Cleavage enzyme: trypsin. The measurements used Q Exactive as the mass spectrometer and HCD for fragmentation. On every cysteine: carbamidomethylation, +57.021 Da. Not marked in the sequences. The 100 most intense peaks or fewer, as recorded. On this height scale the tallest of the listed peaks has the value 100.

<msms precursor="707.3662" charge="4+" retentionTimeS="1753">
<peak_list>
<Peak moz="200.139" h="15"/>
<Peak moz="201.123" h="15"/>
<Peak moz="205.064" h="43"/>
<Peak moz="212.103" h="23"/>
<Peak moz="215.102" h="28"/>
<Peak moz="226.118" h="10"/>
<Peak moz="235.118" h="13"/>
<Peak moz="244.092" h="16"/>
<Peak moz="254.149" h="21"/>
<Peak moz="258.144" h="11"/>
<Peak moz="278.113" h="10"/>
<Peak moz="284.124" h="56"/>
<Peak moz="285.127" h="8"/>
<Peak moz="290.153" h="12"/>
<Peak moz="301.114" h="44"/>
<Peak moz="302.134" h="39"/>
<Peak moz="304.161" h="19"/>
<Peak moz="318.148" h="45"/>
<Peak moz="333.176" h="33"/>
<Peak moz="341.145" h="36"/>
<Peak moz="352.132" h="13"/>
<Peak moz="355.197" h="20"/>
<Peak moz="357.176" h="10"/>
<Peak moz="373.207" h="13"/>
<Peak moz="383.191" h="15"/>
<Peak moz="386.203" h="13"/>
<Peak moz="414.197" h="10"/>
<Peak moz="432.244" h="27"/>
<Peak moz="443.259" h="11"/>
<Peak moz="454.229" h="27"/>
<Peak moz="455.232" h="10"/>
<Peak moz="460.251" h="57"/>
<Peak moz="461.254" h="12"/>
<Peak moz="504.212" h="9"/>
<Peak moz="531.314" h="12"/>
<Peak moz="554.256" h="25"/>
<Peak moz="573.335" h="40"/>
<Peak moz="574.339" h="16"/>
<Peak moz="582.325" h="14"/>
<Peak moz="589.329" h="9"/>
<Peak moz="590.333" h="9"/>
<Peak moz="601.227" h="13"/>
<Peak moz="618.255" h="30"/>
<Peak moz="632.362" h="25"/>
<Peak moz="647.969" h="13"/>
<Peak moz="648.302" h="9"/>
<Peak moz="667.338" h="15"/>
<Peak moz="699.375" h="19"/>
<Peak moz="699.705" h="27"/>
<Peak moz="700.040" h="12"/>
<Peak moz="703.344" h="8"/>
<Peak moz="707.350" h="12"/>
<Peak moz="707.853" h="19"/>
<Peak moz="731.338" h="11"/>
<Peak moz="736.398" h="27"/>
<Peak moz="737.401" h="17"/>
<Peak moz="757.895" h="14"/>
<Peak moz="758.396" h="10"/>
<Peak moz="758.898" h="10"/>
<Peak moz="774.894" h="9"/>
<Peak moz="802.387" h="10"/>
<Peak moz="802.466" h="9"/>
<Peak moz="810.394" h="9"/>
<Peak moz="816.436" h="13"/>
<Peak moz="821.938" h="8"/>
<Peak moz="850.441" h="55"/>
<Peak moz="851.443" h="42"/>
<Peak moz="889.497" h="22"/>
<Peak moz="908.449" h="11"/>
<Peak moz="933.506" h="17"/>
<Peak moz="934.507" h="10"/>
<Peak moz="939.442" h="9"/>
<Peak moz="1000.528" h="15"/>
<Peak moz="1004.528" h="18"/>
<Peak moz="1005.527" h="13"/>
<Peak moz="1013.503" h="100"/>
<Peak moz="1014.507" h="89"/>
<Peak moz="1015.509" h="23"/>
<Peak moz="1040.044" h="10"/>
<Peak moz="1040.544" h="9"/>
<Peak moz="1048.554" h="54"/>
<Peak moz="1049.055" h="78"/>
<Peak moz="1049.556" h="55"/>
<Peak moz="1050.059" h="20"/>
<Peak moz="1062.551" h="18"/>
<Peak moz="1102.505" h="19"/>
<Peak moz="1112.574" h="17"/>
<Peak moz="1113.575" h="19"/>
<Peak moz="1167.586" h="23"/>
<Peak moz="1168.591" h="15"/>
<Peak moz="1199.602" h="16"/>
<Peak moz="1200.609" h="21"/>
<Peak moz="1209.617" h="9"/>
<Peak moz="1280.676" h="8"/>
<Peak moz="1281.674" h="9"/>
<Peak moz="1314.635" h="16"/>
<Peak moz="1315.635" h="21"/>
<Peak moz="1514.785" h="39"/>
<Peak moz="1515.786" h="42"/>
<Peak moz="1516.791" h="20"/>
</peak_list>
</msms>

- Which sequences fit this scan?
  1) M[Oxidation]GIGENIPNELKPHLYDSGITVVGEK	very strong

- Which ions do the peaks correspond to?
  205.06 b2, 254.15 b3-CH4SO, 258.14 y2-H2O, 290.15 a3, 301.11 internal GEN, 318.15 b3, 333.18 y3, 341.15 internal PNE, 357.18 internal ENI, 414.20 internal IGEN, 432.24 y4, 454.23 internal ENIP, 455.23 internal ENIP+i, 504.21 b5, 531.31 y5, 554.26 b6-CH4SO, 582.33 internal PNELK, 601.23 b6-NH3, 618.26 b6, 632.36 y6, 667.34 b7-CH4SO, 699.38 y19³⁺, 699.71 y19³⁺+i, 700.04 y19³⁺+2i, 703.34 a7, 731.34 b7, 757.90 y14²⁺, 758.40 y14²⁺+i, 758.90 y14²⁺+2i, 802.47 y8, 821.94 y15²⁺, 889.50 y9, 1004.53 y10, 1005.53 y10+i, 1040.04 y19-NH3²⁺, 1040.54 y19-NH3²⁺+i, 1048.55 y19²⁺, 1049.06 y19²⁺+i, 1049.56 y19²⁺+2i, 1050.06 y19²⁺+3i, 1167.59 y11, 1168.59 y11+i, 1280.68 y12, 1281.67 y12+i, 1514.79 y14, 1515.79 y14+i, 1516.79 y14+2i
Looks chimeric with: VDSVYNYLGVRE (2+, m/z 707.35): 215.10 b2, 302.13 b3, 304.16 y2, 460.25 y4, 573.34 y5, 736.40 y6, 850.44 y7, 1013.50 y8, 1112.57 y9, 1199.60 y10, 1314.64 y11